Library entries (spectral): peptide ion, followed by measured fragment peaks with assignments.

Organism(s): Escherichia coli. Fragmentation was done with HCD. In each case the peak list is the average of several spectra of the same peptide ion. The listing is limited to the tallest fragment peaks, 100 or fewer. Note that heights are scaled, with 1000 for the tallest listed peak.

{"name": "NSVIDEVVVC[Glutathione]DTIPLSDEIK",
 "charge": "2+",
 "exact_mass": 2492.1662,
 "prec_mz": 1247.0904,
 "peakList": {"175.120": 24,"187.108": [31, "int SV"],"202.083": [84, "b2"],"226.119": 43,"229.155": 60,"244.130": 47,"245.078": [35, "int DE"],"260.198": [38, "y2"],"273.156": [40, "a3"],"283.141": [106, "b3-H2O"],"284.124": [54, "b3-NH3"],"301.151": [301, "b3"],"344.145": [51, "int DEV"],"365.219": 28,"397.210": [71, "b4-NH3"],"414.236": [67, "b4"],"428.214": 305,"443.214": [43, "int DEVV"],"504.267": [48, "y4"],"511.256": [37, "b5-H2O"],"512.234": [37, "b5-NH3"],"526.250": 34,"527.286": 99,"529.264": [43, "b5"],"542.248": [85, "int PLSDE"],"591.300": [96, "y5"],"621.293": 47,"625.323": 82,"640.293": [73, "b6-H2O"],"641.279": [56, "b6-NH3"],"643.342": 178,"658.305": [125, "b6"],"712.357": 38,"720.361": 40,"724.382": 57,"729.378": [35, "a7"],"739.365": [77, "b7-H2O"],"740.351": [85, "b7-NH3"],"757.373": [147, "b7"],"783.427": [49, "y7-H2O"],"801.437": [1000, "y7"],"838.434": [79, "b8-H2O"],"839.417": [92, "b8-NH3"],"852.482": 66,"856.441": [94, "b8"],"914.520": [72, "y8"],"937.500": [48, "b9-H2O"],"938.486": [39, "b9-NH3"],"955.509": [35, "b9"],"1015.568": [106, "y9"],"1047.492": 65,"1048.502": 313,"1130.595": [122, "y10"],"1209.578": 46,"1409.637": 121,"1463.707": 44,"1508.701": 103,"1512.884": 113,"1538.676": [203, "y11"],"1607.764": 94,"1637.744": [213, "y12"],"1736.816": [208, "y13"],"1835.885": [72, "y14"],"1836.854": 45,"2079.954": [55, "y16"]}}
Match confidence: 0.99

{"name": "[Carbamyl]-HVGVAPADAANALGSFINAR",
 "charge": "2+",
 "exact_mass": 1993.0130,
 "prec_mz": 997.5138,
 "peakList": {"147.114": 81,"153.079": [107, "a1"],"159.093": 108,"173.131": 358,"175.120": [157, "y1"],"181.073": [213, "b1"],"183.151": 131,"197.131": 94,"201.125": 303,"209.142": 99,"211.145": 117,"215.141": 123,"226.120": 159,"229.120": 65,"229.156": 201,"230.116": 97,"237.136": 126,"244.131": 544,"244.161": 65,"261.126": 86,"280.143": [153, "b2"],"288.158": 88,"320.137": 157,"325.190": [171, "int GVAP"],"327.168": 67,"337.164": [124, "b3"],"337.228": 91,"339.206": [122, "int VAPA"],"360.200": [67, "y3"],"365.224": 174,"383.232": 412,"391.210": 96,"393.228": 97,"419.206": 224,"436.230": [214, "b4"],"438.272": 112,"440.254": 71,"464.264": 222,"468.248": 77,"486.227": 104,"490.245": 132,"507.268": [187, "b5"],"553.342": 89,"567.323": 142,"585.309": 109,"594.279": 213,"595.327": 130,"599.311": 95,"627.353": 119,"628.355": 128,"680.405": 196,"698.388": 141,"707.362": 251,"764.406": [105, "y7"],"769.424": 102,"774.365": 64,"779.469": 154,"799.441": 83,"806.430": 160,"839.456": 65,"841.446": 64,"852.483": 89,"868.494": 125,"877.505": [74, "y8"],"887.430": 63,"895.511": 75,"935.470": 201,"954.544": 63,"961.486": 65,"976.016": 366,"979.498": 83,"984.034": 86,"1033.538": 63,"1062.565": [75, "y10"],"1064.514": 349,"1100.578": 74,"1101.559": 138,"1102.577": 126,"1133.606": [77, "y11"],"1166.555": 94,"1167.568": 115,"1177.592": 135,"1178.596": 141,"1204.654": [230, "y12"],"1238.607": 63,"1250.657": 75,"1278.637": 77,"1279.662": 74,"1308.730": 67,"1336.681": 91,"1337.675": 92,"1480.716": 158,"1481.713": 165,"1482.694": 71,"1487.771": [1000, "y15"],"1558.801": [450, "y16"],"1680.831": 103,"1681.825": 207,"1714.892": [250, "y18"],"1813.964": [89, "y19"]}}
Match confidence: 0.99

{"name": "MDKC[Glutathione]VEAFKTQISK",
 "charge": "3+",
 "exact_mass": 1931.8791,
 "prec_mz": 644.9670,
 "peakList": {"136.077": 159,"147.114": [883, "y1"],"175.120": 185,"181.062": 202,"183.150": 125,"185.166": 438,"199.073": 175,"200.141": 583,"201.070": 101,"213.162": 262,"216.135": [144, "y2-H2O"],"217.119": [130, "y2-NH3"],"219.081": [135, "a2"],"226.120": 91,"228.137": 292,"230.115": 233,"234.147": [547, "y2"],"244.130": 156,"247.077": [159, "b2"],"256.095": 237,"260.200": 173,"285.136": 216,"302.043": 107,"314.174": 307,"347.231": [176, "y3"],"352.720": [78, "y6^2"],"461.773": [254, "y8^2"],"482.254": 106,"519.933": 143,"522.784": 187,"553.939": 107,"576.341": [535, "y5"],"588.302": 163,"595.949": 155,"596.297": 226,"601.226": 166,"601.956": 1000,"612.836": 252,"613.353": 234,"623.647": 99,"623.974": 223,"636.338": 222,"638.970": [330, "p-H2O^3"],"639.306": [439, "p-NH3^3"],"704.438": [349, "y6"],"715.351": 130,"729.815": [116, "b10^2"],"743.349": 123,"779.396": 190,"799.381": 187,"821.389": 153,"821.891": 176,"830.399": 291,"836.909": 233,"842.433": 113,"848.912": 111,"851.508": [255, "y7"],"853.393": 176,"893.446": 172,"922.538": [253, "y8"],"960.447": 131,"1061.590": 315,"1073.532": 134,"1078.535": 364,"1144.569": 193}}
Match confidence: 0.99